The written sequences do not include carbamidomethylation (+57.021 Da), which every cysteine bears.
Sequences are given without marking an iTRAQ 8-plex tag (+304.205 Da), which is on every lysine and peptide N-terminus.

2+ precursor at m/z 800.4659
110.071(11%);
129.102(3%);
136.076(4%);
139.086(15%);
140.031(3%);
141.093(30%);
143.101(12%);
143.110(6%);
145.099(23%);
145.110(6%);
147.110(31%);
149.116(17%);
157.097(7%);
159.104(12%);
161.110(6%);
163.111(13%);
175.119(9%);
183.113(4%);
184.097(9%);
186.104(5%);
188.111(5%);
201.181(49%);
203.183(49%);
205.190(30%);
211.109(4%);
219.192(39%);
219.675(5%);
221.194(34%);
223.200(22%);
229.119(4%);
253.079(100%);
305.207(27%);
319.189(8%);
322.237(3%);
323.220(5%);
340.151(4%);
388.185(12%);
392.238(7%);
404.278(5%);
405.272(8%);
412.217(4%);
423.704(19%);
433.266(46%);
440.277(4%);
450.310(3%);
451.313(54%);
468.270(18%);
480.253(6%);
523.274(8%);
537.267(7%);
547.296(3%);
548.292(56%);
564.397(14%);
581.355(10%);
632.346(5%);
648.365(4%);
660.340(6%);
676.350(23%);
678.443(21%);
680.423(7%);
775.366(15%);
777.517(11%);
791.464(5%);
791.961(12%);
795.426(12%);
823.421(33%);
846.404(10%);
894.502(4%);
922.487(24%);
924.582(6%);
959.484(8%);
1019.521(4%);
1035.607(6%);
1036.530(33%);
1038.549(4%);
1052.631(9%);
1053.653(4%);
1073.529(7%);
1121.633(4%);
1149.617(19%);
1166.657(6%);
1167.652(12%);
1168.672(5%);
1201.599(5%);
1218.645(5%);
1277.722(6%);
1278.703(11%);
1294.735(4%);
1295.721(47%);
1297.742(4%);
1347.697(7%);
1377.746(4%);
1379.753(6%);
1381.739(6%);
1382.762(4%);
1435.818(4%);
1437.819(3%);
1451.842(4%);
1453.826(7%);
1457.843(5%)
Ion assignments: a1 at 405.272, b1 at 433.266, y1 at 451.313, b2 at 548.292, y2 at 564.397, a3 at 648.365, b3 at 676.350, y3 at 678.443, y4 at 777.517, precursor-H2O++ at 791.464, precursor-NH3++ at 791.961, a4 at 795.426, b4 at 823.421, b5 at 922.487, y5 at 924.582, b6-NH3 at 1019.521, y6-NH3 at 1035.607, b6 at 1036.530, y6 at 1052.631, b7 at 1149.617, y7 at 1167.652
Potential peptides: {"QDQFVNIK": "99%"}
Mods: only the fixed ones | Formula: C58[13C]14H118N18[15N]2O20 | Matched intensity: 31% | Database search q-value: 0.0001 | Organism: Penaeus vannamei | Measured neutral mass: 1598.917 Da | Termini: one end was not made by the enzyme | Order not shown by the fragments: none

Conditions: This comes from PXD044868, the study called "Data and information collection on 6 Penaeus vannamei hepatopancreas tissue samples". In terms of species, the sample is from Penaeus vannamei. Experimental condition: material: hepatopancreas; treatment: white spot syndrome virus infection; time: 12 h post infection. Proteins were proteolysed with trypsin. MS/MS acquired on Q Exactive HF.